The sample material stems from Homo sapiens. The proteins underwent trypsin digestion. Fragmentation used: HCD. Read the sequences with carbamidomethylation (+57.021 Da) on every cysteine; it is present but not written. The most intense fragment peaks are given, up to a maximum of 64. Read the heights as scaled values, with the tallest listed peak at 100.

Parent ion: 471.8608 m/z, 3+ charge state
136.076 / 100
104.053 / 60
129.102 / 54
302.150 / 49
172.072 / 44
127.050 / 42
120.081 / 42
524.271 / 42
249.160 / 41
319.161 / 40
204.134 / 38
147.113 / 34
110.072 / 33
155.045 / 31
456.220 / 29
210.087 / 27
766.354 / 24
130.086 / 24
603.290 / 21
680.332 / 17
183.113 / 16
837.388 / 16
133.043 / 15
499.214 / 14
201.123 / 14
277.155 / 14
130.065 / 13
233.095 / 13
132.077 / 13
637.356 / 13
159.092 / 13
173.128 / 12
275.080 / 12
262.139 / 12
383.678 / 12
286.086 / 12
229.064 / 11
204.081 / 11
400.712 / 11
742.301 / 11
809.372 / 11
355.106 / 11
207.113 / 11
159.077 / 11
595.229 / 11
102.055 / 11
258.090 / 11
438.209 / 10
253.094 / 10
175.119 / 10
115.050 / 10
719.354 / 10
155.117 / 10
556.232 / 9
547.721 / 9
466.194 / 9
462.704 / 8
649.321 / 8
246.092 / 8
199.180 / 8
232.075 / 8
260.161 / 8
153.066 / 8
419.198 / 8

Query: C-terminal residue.
K = lysine.

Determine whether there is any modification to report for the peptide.
Modified: yes (deamidation on N10).

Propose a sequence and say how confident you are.
* GNMNCAYFHN(deam)GK [0.99]

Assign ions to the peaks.
147.113: y1 +K, 204.134: y2 +G, 319.161: y3 +N(deam), 456.220: y4 +H, 603.290: y5 +F, 302.150: y5²⁺, 766.354: y6 +Y, 383.678: y6²⁺, 837.388: y7 +A, 419.198: y7²⁺, 499.214: y8²⁺ +C, 556.232: y9²⁺ +N, 172.072: b2 +GN, 129.102: y1-H2O, 130.086: y1-NH3, 438.209: y4-H2O, 547.721: y9-NH3²⁺, 155.045: b2-NH3, 286.086: b3-NH3, 204.081: internal-CA-CO, 232.075: internal-CA, 246.092: internal-NM, 253.094: internal-HN(deam), 275.080: internal-NC, 104.053: M immonium, 110.072: H immonium, 120.081: F immonium, 133.043: C(cam) immonium, 136.076: Y immonium

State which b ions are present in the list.
b2.

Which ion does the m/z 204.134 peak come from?
m/z 204.134: y2, the last 2 residues (GK), charge 1+.

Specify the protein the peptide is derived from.
C-type lectin domain family 1 member B (CLEC1B, Q9P126), residues 191 to 202.

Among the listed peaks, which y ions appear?
y1, y2, y3, y4, y5, y6, y7, y8 and y9.